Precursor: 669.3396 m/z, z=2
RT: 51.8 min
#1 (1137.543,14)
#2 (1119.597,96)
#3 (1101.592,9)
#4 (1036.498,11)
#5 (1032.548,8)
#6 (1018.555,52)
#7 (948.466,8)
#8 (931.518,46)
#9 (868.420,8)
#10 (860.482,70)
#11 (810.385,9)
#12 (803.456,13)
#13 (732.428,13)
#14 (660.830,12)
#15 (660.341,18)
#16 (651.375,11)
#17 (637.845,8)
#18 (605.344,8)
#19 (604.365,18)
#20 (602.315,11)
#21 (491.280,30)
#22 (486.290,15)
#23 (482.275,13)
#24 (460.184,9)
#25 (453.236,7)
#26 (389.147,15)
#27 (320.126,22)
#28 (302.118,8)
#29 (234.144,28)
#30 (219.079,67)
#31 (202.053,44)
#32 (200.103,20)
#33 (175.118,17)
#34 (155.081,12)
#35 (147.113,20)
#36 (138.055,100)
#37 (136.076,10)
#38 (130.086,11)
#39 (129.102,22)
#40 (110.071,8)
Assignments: y12 (1119.597), y9 (860.482), b2 (219.079), y11 (1018.555), y10 (931.518), y5 (491.280), y2 (234.144), b3 (320.126), y1-H2O (129.102), int AQ (200.103), y1 (147.113), y6 (604.365), b4-H2O (389.147), y7 (732.428), y8 (803.456), precursor-NH3²⁺ (660.830), y1-NH3 (130.086), y12-H2O (1101.592), b5-H2O (460.184), b3-H2O (302.118)
Matches:
* SMTSAGAQLGSISK - about even, 60%
* AM(+15.99)TSAGAQLGSISK - less likely, 30%
The evidence is split between these peptides.

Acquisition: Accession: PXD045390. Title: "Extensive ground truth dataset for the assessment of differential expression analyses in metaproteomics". Digestion protease: trypsin. Instrument: Orbitrap Exploris 480, HCD.